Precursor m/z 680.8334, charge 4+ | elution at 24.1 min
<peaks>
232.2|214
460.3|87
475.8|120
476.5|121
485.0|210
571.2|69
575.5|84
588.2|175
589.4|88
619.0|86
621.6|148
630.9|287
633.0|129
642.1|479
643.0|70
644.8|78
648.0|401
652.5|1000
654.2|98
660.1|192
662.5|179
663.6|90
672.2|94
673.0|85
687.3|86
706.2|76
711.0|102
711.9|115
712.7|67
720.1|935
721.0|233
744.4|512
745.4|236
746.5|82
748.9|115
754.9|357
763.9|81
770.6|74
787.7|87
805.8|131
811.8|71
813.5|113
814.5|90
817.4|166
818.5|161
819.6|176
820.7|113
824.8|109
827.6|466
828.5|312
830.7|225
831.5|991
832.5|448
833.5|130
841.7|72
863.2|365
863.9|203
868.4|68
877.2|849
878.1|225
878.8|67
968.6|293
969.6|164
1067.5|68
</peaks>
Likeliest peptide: DRPRQPSPSQSSDSQVHSGVQVEGR [very strong]
Modifications: none
Share of listed intensity explained: 56%
Backbone bonds with an ion: 14 of 24
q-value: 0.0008
Labelled peaks:
- 232.2: y2
- 460.3: y4
- 588.2: y5
- 687.3: y6
- 744.4: y7
- 831.5: y8
- 968.6: y9
- 485.0: y9 2+
- 1067.5: y10
- 642.1: y12 2+
- 817.4: y23 3+
- 575.5: b10 2+
- 619.0: b11 2+
- 662.5: b12 2+
- 720.1: b13 2+
- 827.6: b15 2+
- 877.2: b16 2+
- 630.9: b17 3+
- 787.7: b22 3+
- 830.7: b23 3+
- 571.2: y5-NH3
- 813.5: y8-H2O
- 711.0: b13-H2O 2+
- 589.4: y5 isotope
- 745.4: y7 isotope
- 832.5: y8 isotope
- 969.6: y9 isotope

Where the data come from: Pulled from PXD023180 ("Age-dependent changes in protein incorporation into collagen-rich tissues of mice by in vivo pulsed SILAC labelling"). The sample is from Mus musculus. Recorded for this sample: treatment: pulsed SILAC heavy lysine diet. Proteolysis was carried out with trypsin. MS2 fragmentation method: CID. The fragment scans are low resolution (about ±0.5 m/z).